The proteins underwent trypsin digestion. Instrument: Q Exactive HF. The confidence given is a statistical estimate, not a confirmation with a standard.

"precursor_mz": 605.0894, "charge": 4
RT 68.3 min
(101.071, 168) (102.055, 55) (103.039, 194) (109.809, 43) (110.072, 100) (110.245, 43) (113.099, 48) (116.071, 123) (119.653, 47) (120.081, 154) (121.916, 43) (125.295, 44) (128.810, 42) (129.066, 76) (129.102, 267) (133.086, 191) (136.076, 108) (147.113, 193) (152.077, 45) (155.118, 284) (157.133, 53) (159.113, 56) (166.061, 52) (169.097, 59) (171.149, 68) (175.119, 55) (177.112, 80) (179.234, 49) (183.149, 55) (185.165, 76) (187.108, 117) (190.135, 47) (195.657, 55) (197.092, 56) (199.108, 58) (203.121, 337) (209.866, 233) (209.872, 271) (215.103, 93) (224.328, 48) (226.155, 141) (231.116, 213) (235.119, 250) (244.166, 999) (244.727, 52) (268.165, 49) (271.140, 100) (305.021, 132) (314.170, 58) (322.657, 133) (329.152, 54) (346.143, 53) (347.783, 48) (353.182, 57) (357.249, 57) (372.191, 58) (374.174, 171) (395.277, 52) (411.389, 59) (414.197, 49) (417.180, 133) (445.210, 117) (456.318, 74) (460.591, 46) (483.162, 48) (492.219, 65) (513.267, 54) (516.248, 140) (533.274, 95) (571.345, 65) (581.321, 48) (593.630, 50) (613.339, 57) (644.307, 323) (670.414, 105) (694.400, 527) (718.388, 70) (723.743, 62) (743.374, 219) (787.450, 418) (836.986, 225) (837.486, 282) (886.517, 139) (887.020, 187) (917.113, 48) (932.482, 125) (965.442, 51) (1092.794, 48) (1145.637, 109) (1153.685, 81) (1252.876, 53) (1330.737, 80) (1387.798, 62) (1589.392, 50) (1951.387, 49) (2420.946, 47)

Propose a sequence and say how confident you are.
#1 VM(+15.99)EAAQVVSVPHEQLIVDVIPK | strong, 90%

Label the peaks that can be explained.
imm. Q	101.071
imm. E	102.055
imm. H	110.072
y1-H2O	129.102
y1	147.113
y2-H2O	226.155
y2	244.166
internal AAQ	271.140
internal VDV	314.170
y3	357.249
y4	456.318
internal PHEQ	492.219
y5	571.345
y6	670.414
y12^2	694.400
internal PHEQLI	718.388
y14^2	787.450
y15^2	836.986
y15^2 M+1	837.486
y16^2	886.517
y16^2 M+1	887.020
y10	1153.685
y12	1387.798

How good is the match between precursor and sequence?
The expected m/z is 605.0832, making the error +10.3 ppm.